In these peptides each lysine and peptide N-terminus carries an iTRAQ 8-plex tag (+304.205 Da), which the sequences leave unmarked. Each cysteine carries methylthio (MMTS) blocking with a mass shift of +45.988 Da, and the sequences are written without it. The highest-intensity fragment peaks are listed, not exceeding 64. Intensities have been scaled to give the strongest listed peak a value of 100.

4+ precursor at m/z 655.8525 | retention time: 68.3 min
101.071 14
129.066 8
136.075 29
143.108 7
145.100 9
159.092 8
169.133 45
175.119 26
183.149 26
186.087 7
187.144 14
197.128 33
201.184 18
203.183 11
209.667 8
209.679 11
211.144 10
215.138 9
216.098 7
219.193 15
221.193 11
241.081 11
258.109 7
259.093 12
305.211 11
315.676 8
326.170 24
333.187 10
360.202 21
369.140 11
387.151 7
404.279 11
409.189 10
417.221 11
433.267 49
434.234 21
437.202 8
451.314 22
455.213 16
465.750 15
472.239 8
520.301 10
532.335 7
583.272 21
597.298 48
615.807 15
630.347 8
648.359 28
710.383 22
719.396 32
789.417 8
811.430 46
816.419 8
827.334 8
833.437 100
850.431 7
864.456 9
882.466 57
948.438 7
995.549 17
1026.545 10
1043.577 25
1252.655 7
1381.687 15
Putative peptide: QSQANPLPVEEQIATIYTGTR, 99%
Monoisotopic mass: 2619.3811 Da; Explained intensity: 77%; Bond coverage: 16 of 20; Neutral mass: 2619.381 Da; Residues whose order the peaks leave open: P6-L7, P8-V9, E11-Q12, G19-T20
Interpreted peaks:
101.071 14 Q immonium
129.066 8 ?
136.075 29 Y immonium
143.108 7 ?
145.100 9 ?
159.092 8 ?
169.133 45 internal PV-CO
175.119 26 y1
183.149 26 internal PL-CO
186.087 7 internal AN
187.144 14 internal TI-CO
197.128 33 internal PV
201.184 18 ?
203.183 11 ?
209.667 8 ?
209.679 11 ?
211.144 10 internal PL
215.138 9 internal TI
216.098 7 internal SQ
219.193 15 ?
221.193 11 ?
241.081 11 internal EE-H2O
258.109 7 internal EQ
259.093 12 internal EE
305.211 11 cleaved tag
315.676 8 ?
326.170 24 internal PVE
333.187 10 y3
360.202 21 ?
369.140 11 internal EEQ-H2O
387.151 7 internal EEQ
404.279 11 ?
409.189 10 ?
417.221 11 ?
433.267 49 b1
434.234 21 y4
437.202 8 ?
451.314 22 ?
455.213 16 internal PVEE
465.750 15 ?
472.239 8 ?
520.301 10 b2
532.335 7 ?
583.272 21 internal PVEEQ
597.298 48 y5
615.807 15 ?
630.347 8 b3-H2O
648.359 28 b3
710.383 22 y6
719.396 32 b4
789.417 8 y14++
811.430 46 y7
816.419 8 b5-NH3
827.334 8 ?
833.437 100 b5
850.431 7 ?
864.456 9 y8-H2O
882.466 57 y8
948.438 7 ?
995.549 17 y9
1026.545 10 b7-NH3
1043.577 25 b7
1252.655 7 y11
1381.687 15 y12

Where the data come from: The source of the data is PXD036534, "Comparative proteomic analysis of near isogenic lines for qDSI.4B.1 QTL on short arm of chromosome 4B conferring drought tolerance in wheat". The biological source of the sample is Triticum aestivum. Conditions of this sample: strain: near-isogenic line pair qDSI.4B.1-8; material: flag leaf; time: 7 days after anthesis; fraction: 8. For digestion, trypsin was used. Analysis was carried out on Q Exactive HF.